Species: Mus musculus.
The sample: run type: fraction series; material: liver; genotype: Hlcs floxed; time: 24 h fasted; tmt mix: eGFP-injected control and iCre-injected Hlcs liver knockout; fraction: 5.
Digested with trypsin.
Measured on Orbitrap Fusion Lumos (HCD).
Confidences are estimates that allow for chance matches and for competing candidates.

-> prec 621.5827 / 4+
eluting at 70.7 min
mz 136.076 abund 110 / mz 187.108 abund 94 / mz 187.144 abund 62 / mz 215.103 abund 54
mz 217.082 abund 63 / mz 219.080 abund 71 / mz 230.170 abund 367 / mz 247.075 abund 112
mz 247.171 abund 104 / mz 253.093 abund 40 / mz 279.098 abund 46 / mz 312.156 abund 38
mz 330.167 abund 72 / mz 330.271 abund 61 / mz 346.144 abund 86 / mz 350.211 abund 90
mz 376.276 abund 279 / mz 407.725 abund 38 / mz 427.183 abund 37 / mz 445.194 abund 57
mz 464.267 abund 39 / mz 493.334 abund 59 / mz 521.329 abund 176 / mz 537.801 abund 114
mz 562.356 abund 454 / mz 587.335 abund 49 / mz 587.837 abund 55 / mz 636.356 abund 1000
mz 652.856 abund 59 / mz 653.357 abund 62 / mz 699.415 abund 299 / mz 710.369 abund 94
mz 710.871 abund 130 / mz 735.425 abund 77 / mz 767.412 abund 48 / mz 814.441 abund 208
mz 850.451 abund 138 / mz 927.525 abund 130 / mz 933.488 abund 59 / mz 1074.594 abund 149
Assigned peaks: 376.276 y1; 562.356 y2; 699.415 y3; 350.211 y3 2+; 814.441 y4; 407.725 y4 2+; 927.525 y5; 464.267 y5 2+; 1074.594 y6; 537.801 y6 2+; 587.335 y7 2+; 652.856 y8 2+; 710.369 y9 2+; 521.329 b2; 636.356 b3; 735.425 b4; 850.451 b5; 933.488 b6-H2O; 330.271 a1; 493.334 a2; 187.108 int. DV-CO; 215.103 int. DV; 217.082 int. DT; 219.080 int. DM-CO; 247.075 int. DM; 253.093 int. DH; 279.098 int. YD; 312.156 int. DTL-H2O; 330.167 int. DTL; 346.144 int. DMV; 445.194 int. DTLD; 136.076 Y immonium; 230.170 cleaved tag; 587.837 y7 2+ isotope; 653.357 y8 2+ isotope; 710.871 y9 2+ isotope
Putative peptide: K[TMT6plex]YDVDTLDMVFLDHWK[TMT6plex] (almost certain)
Mods: a TMT 6/10/11-plex tag on K1 and a TMT 6/10/11-plex tag on K16; Calculated monoisotopic mass: 2482.2972 Da; Cleavages seen: 13 of 15; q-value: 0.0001; Protein's organism: Mus musculus; Neutral mass: 2482.302 Da